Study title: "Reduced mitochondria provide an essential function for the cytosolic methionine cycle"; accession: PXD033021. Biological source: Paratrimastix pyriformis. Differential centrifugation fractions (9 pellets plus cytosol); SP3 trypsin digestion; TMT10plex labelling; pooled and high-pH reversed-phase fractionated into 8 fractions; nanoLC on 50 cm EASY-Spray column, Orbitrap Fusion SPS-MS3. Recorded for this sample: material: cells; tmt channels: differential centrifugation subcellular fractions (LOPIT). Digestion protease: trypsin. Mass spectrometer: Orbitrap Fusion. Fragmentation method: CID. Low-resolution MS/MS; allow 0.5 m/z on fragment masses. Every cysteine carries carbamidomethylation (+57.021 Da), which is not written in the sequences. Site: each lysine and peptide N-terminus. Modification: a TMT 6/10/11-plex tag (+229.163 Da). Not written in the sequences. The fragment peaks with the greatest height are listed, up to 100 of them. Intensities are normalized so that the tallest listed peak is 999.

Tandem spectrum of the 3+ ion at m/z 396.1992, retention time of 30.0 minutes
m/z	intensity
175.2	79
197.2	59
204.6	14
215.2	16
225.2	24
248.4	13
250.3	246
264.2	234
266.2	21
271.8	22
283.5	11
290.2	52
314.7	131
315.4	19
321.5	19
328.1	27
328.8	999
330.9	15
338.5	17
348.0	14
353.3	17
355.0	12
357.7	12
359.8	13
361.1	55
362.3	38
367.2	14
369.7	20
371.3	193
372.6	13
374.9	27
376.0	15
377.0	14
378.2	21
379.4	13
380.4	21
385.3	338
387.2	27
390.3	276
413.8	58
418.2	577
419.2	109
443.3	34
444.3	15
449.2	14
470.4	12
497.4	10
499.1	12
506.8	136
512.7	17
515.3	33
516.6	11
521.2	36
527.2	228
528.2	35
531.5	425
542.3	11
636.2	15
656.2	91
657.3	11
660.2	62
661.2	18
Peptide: CHEIGADR, confident, 99%
PTMs: only the fixed ones
Chemical formula: C45[13C]4H80N15[15N]O16S
Calculated mass: 1185.5763 Da
Protein match: Protein OS9-like domain-containing protein (PAPYR_7043, A0ABQ8UHT5)
Precursor neutral mass: 1185.576 Da
Residues the ladder does not order: C1-H2
Ion assignments: {"175.2": "y1", "290.2": "y2", "361.1": "y3", "418.2": "y4", "531.5": "y5", "266.2": "y5++", "660.2": "y6", "527.2": "b2", "264.2": "b2++", "656.2": "b3", "328.8": "b3++", "385.3": "b4++", "413.8": "b5++", "506.8": "b7++", "419.2": "y4 M+1", "528.2": "b2 M+1", "657.3": "b3 M+1", "661.2": "y6 M+1"}